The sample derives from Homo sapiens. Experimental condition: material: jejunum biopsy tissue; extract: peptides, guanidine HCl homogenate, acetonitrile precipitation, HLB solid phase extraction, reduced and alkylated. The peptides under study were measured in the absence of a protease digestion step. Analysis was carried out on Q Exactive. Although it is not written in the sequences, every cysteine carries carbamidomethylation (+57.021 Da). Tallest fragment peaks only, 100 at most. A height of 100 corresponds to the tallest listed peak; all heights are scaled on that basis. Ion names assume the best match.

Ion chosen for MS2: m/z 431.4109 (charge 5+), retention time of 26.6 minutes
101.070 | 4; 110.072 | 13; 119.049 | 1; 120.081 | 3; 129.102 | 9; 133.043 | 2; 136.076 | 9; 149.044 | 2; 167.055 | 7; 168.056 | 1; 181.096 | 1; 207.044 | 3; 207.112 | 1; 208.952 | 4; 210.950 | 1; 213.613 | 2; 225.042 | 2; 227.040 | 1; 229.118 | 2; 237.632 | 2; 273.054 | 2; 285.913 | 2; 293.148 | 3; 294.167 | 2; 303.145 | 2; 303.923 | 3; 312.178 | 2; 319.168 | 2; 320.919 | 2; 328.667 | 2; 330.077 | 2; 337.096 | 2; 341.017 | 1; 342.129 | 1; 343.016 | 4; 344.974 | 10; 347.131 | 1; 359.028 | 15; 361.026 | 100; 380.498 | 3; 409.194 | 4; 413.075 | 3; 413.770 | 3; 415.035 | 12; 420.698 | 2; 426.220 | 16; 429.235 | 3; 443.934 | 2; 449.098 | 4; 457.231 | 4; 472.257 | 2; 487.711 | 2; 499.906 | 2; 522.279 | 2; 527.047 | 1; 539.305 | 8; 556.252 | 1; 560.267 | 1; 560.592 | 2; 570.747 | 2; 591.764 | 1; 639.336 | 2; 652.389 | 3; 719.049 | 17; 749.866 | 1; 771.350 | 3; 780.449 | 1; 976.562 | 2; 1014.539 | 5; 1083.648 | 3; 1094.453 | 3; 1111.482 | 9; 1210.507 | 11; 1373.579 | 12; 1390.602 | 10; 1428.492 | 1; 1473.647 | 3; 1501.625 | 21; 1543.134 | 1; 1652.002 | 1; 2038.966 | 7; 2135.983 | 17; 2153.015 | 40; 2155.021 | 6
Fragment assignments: 101.070 = Imm-Q, 110.072 = Imm-H, 133.043 = Imm-C(cam), 136.076 = Imm-Y, 213.613 = y3(2+), 229.118 = b3(2+), 293.148 = b4(2+), 303.145 = b2-17, 328.667 = b5(2+), 380.498 = b9(3+), 409.194 = y3-17, 426.220 = y3, 429.235 = a3, 457.231 = b3, 472.257 = y7(2+), 499.906 = y12(3+), 522.279 = y4-17, 539.305 = y4, 652.389 = y5, 771.350 = b6, 780.449 = y6, 1014.539 = y8, 1210.507 = b10, 1373.579 = b11, 1473.647 = a12, 1501.625 = b12, 2153.015 = precursor
Possible peptides:
1. YRHQADACHAYQIIHRN [very high, 99%]
PTMs: only the fixed ones
Calculated monoisotopic mass: 2152.0133 Da
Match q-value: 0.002
Measured neutral mass: 2152.018 Da